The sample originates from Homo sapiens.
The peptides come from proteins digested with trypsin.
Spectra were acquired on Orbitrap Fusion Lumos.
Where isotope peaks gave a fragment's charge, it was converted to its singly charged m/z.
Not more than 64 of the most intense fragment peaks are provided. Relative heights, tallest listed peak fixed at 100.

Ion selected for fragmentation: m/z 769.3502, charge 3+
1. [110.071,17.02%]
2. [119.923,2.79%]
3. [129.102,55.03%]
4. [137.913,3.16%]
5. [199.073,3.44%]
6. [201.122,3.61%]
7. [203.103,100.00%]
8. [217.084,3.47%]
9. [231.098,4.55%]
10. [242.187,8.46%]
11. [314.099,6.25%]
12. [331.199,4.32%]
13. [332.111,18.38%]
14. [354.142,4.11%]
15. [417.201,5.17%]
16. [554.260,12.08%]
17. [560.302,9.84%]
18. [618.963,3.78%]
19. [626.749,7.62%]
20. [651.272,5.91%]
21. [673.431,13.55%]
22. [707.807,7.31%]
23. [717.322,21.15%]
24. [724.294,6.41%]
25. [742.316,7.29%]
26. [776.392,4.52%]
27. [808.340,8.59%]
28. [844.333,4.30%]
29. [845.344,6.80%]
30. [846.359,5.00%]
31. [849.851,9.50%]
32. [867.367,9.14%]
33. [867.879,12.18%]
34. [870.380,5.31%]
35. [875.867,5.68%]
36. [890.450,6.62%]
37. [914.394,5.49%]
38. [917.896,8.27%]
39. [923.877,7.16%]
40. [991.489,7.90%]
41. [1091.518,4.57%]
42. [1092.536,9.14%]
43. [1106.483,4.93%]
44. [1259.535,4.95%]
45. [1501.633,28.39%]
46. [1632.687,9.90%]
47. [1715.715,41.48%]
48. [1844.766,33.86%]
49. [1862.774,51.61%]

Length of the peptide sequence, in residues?
Number of residues: 21.

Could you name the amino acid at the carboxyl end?
S = serine.

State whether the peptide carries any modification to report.
No, none.

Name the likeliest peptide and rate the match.
LSSEHYSSQSHGNSMTELKPS - 0.99

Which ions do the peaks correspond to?
y2 203.10; y3 331.20; b2 201.12; b4 417.20; b5 554.26; b6 717.32; b10 1106.48; b13(2+) 707.81; b14 1501.63; b15 1632.69; b16(2+) 867.37; b17 1862.77; b14-18(2+) 742.32; b15-17(2+) 808.34; b16-18 1715.72; b17-18 1844.77; int SE-18 199.07; int SE 217.08; int TE 231.10; int LK 242.19; int SEH 354.14; H immonium 110.07

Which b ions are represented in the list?
b2, b4, b5, b6, b10, b13, b14, b15, b16 and b17.

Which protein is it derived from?
AF4/FMR2 family member 4 (AFF4, Q9UHB7), residues 270 to 290.

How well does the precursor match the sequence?
Error +0.3 ppm vs. calculated m/z 769.3500.